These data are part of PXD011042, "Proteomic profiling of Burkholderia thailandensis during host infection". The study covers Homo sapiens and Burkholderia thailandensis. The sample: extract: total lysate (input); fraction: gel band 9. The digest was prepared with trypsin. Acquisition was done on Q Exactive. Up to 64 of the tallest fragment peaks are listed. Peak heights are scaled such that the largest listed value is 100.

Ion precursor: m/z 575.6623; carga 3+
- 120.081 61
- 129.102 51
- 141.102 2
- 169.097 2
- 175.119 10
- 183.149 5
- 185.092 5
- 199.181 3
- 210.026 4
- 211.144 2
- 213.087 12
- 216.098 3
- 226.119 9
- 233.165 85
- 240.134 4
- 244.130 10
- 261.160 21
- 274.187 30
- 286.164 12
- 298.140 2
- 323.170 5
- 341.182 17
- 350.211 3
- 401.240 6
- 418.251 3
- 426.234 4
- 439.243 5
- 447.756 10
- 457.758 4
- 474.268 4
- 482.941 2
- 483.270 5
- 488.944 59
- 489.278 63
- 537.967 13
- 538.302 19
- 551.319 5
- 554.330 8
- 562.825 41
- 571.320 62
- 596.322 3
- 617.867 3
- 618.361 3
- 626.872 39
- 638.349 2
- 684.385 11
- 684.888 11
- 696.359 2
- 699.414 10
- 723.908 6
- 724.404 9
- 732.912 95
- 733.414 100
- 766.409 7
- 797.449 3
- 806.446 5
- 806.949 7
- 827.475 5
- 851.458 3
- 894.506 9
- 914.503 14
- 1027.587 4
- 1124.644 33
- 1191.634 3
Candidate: IFPDKPISQKPAEVR [secure, 99%]
Elemental formula: C79H129N21O22 | Precursor mass error: +1.7 ppm | Cleavages seen: 13 of 14 | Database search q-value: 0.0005 | Protein's organism: Burkholderia thailandensis | Stretches of unproven order: A12-E13
Ion assignments: immonium F (120.081); int PA-CO (141.102); int PA (169.097); y1+ (175.119); int PI-CO (183.149); int PD-CO (185.092); int PI (211.144); int PD (213.087); int SQ (216.098); a2+ (233.165); int DK (244.130); b2+ (261.160); y2+ (274.187); y5++ (286.164); int PAE (298.140); b6-NH3++ (341.182); y6++ (350.211); int PISQ (426.234); y8++ (457.758); y4+ (474.268); y13+++ (488.944); y13+++ iso1 (489.278); y14+++ (537.967); y14+++ iso1 (538.302); int PDKPI (551.319); int PISQK (554.330); y10++ (562.825); y5+ (571.320); y11-H2O++ (617.867); y11-NH3++ (618.361); y11++ (626.872); int PDKPIS (638.349); y12++ (684.385); y12++ iso1 (684.888); y6+ (699.414); y13-H2O++ (723.908); y13-NH3++ (724.404); y13++ (732.912); y13++ iso1 (733.414); y14++ (806.446); y14++ iso1 (806.949); y7+ (827.475); y8+ (914.503); y9+ (1027.587); y10+ (1124.644)